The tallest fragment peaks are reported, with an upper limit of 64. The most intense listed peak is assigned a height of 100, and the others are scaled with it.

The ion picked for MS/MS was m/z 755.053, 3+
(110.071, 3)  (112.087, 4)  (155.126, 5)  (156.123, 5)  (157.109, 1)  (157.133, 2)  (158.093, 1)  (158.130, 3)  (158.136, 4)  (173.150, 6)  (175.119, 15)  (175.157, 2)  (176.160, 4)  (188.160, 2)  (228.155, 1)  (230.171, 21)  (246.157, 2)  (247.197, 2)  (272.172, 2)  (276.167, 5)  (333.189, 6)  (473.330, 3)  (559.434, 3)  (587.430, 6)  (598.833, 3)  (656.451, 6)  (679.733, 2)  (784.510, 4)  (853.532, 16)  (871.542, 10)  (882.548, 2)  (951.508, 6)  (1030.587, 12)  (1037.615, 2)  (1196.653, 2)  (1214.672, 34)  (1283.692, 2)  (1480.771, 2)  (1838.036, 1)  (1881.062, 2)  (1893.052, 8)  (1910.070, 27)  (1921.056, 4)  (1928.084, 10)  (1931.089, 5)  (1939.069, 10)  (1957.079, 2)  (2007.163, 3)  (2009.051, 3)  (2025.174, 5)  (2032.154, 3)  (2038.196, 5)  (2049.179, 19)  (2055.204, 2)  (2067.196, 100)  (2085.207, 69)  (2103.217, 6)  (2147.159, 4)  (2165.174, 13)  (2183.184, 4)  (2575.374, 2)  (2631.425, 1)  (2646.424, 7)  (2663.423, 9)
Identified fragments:
230.171 → whole tag
175.119 → y1
1030.587 → y7
871.542 → b4-98
333.189 → y3
951.508 → b4-18
656.451 → b2-98
587.430 → b1
784.510 → b3-98
112.087 → imm(R-17)
598.833 → y9-98^2
559.434 → a1
1283.692 → y10-98
246.157 → y2
1196.653 → y9-98
158.093 → y1-17
157.109 → y1-18
Peptide matches:
1. (tmt)-K(tmt)S(ph)QSPS(ph)PK(tmt)NESAR (75%)
2. (tmt)-K(tmt)S(ph)QS(ph)PSPK(tmt)NESAR (15%)
Localization is not certain.
Protein: Protein SCAF11 (SCAF11, Q99590)
Protein positions: 829-841
Species: Homo sapiens
Precursor neutral mass: 2262.137 Da

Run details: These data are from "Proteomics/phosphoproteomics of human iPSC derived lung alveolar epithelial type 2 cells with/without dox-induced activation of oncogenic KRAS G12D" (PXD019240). The sample analysed here came from Homo sapiens. The sample: strain: iPSC line with NKX2-1 GFP and SFTPC tdTomato reporters; material: iPSC-derived alveolar epithelial type 2 cells; genotype: doxycycline-inducible KRAS G12D in AAVS1; extract: phosphopeptide enrichment; tmt mix: doxycycline vs vehicle. The protease used was trypsin. Run on Q Exactive HF-X. Note that fragments of known charge are reported as if singly charged.